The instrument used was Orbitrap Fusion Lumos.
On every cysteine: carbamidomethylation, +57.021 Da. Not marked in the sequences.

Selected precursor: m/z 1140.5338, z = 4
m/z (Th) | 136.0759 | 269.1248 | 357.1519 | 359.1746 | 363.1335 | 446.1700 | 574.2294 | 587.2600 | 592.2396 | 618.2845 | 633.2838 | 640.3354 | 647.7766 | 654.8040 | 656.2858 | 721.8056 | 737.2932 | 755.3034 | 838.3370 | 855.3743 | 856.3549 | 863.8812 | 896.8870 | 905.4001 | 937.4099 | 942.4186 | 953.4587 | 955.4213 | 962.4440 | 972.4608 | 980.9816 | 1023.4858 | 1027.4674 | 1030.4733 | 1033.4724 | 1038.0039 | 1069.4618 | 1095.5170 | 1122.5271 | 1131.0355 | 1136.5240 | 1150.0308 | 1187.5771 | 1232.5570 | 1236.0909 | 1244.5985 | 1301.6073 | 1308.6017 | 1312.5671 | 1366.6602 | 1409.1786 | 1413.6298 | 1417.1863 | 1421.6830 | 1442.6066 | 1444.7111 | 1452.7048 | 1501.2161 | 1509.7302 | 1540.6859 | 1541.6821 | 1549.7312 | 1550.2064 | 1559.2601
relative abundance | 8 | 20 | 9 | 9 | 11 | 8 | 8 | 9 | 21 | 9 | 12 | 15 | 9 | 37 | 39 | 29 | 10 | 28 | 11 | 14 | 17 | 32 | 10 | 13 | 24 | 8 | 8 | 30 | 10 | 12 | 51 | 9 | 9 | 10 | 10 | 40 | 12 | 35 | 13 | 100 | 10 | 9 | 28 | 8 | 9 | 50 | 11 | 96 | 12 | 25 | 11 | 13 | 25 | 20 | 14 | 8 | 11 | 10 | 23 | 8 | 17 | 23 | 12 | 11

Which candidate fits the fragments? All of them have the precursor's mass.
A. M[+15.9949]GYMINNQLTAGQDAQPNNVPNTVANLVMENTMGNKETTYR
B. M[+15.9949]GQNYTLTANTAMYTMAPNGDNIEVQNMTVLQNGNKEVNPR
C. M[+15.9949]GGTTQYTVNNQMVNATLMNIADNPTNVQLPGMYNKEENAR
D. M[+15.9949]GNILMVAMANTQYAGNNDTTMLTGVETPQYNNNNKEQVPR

Result: C, M[+15.9949]GGTTQYTVNNQMVNATLMNIADNPTNVQLPGMYNKEENAR. b and y ions matched in the spectrum: 0 for A, 1 for B, 25 for C and 0 for D.

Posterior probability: 99%
Ion assignments: 1131.0355 y(20) 2+; 1308.6017 y(11); 980.9816 y(17) 2+; 1244.5985 y(22) 2+; 1038.0039 y(18) 2+; 654.8040 y(11) 2+; 1095.5170 y(19) 2+; 955.4213 b(9); 755.3034 b(7); 1187.5771 y(21) 2+; 1366.6602 y(24) 2+; 1417.1863 y(25) 2+; 937.4099 b(9)-H2O; 1509.7302 y(27) 2+; 1549.7312 y(13); 592.2396 b(6); 1421.6830 y(12); 856.3549 b(8); 1541.6821 b(14); 1442.6066 b(13); 1122.5271 y(20)-NH3 2+; 972.4608 y(17)-NH3 2+; 1069.4618 b(10); 363.1335 b(4); 1452.7048 y(26) 2+; 838.3370 b(8)-H2O; 1559.2601 y(28) 2+; 1301.6073 y(23)-NH3 2+; 1501.2161 y(27)-NH3 2+; 737.2932 b(7)-H2O; 1136.5240 y(9)-H2O; 359.1746 int(QMV); 618.2845 y(5); 1023.4858 y(8); 357.1519 int(NNQ); 1236.0909 y(22)-NH3 2+; 574.2294 b(6)-H2O; 136.0759 imm. Y; 446.1700 b(5)-H2O